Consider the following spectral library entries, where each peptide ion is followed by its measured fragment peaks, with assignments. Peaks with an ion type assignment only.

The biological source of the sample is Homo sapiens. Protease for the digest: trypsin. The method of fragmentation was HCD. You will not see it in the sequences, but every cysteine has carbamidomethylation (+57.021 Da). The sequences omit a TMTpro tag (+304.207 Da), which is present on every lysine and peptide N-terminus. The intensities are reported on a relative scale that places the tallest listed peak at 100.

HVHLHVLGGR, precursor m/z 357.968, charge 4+
```
110.071: 100 "imm. H"
158.092: 11 "y1-NH3"
175.119: 11 "y1"
209.139: 5 "int(VH-CO)"
215.113: 4 "y2-NH3"
221.641: 5 "b1(2+)"
223.155: 11 "int(HL-CO)"
237.134: 6 "int(VH)"
251.150: 8 "int(HL)"
272.135: 9 "y3-NH3"
289.161: 33 "y3"
305.215: 7 "tag ion"
339.704: 25 "b3(2+)"
350.218: 4 "int(VHL)"
385.219: 4 "y4-NH3"
396.246: 7 "b4(2+)"
402.245: 36 "y4"
414.279: 7 "a1"
442.274: 21 "b1"
464.775: 5 "b5(2+)"
501.313: 10 "y5"
513.346: 3 "a2"
541.342: 19 "b2"
638.371: 10 "y6"
650.406: 3 "a3"
678.400: 13 "b3"
751.455: 5 "y7"
763.488: 4 "a4"
791.484: 11 "b4"
```
Confidence: secure

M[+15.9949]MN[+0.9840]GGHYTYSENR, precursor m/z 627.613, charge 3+
```
110.071: 100 "imm. H"
136.076: 14 "imm. Y"
158.092: 5 "y1-NH3"
167.093: 10 "int(GH-CO)"
175.119: 19 "y1"
195.088: 5 "int(GH)"
252.109: 6 "int(GGH)"
272.135: 8 "y2-NH3"
289.162: 20 "y2"
301.130: 5 "int(HY)"
452.251: 9 "b1"
475.214: 7 "b6(2+)"
505.236: 12 "y4"
519.294: 5 "b2-CH4SO"
535.236: 5 "y8(2+)"
634.320: 13 "b3-CH4SO"
668.299: 25 "y5"
691.345: 8 "b4-CH4SO"
698.322: 5 "b3"
748.364: 31 "b5-CH4SO"
751.338: 5 "y6-H2O"
755.338: 6 "b4"
769.346: 58 "y6"
812.361: 19 "b5"
914.402: 6 "y7-H2O"
915.388: 5 "y7-NH3"
932.409: 54 "y7"
1183.510: 10 "y10"
1298.539: 7 "y11"
```
Confidence: probable

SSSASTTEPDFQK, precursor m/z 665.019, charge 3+
```
120.081: 30 "imm. F"
185.092: 33 "int(PD-CO)"
213.087: 57 "int(PD)"
305.215: 21 "tag ion"
360.155: 12 "int(PDF)"
392.248: 12 "b1"
451.321: 100 "y1"
469.770: 14 "y5(2+)"
479.280: 9 "b2"
548.300: 21 "b3-H2O"
562.356: 18 "y2-NH3"
566.312: 34 "b3"
579.380: 38 "y2"
609.355: 11 "a4"
637.348: 66 "b4"
696.382: 10 "a5"
706.368: 15 "b5-H2O"
724.380: 34 "b5"
726.450: 36 "y3"
807.416: 18 "b6-H2O"
825.429: 13 "b6"
841.477: 18 "y4"
842.479: 19 "y4 13C"
908.465: 17 "b7-H2O"
926.470: 10 "b7"
938.528: 42 "y5"
1055.520: 18 "b8"
1056.523: 19 "b8 13C"
```
Confidence: secure

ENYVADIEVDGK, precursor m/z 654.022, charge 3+
```
136.075: 45 "imm. Y"
243.133: 7 "int(IE)"
286.139: 6 "int(VAD)"
305.216: 15 "tag ion"
434.258: 12 "b1"
451.321: 28 "y1"
508.342: 62 "y2"
548.300: 45 "b2"
623.369: 54 "y3"
683.368: 14 "a3"
711.363: 100 "b3"
722.436: 22 "y4"
810.431: 26 "b4"
851.479: 12 "y5"
881.469: 14 "b5"
996.495: 86 "b6"
```
Confidence: secure

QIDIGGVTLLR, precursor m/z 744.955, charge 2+
```
175.119: 41 "y1"
305.216: 18 "tag ion"
405.278: 9 "a1"
433.274: 27 "b1"
661.384: 37 "b3"
715.443: 15 "y7"
774.469: 11 "b4"
828.528: 100 "y8"
888.508: 20 "b6"
943.553: 17 "y9"
1056.640: 19 "y10"
```
Confidence: secure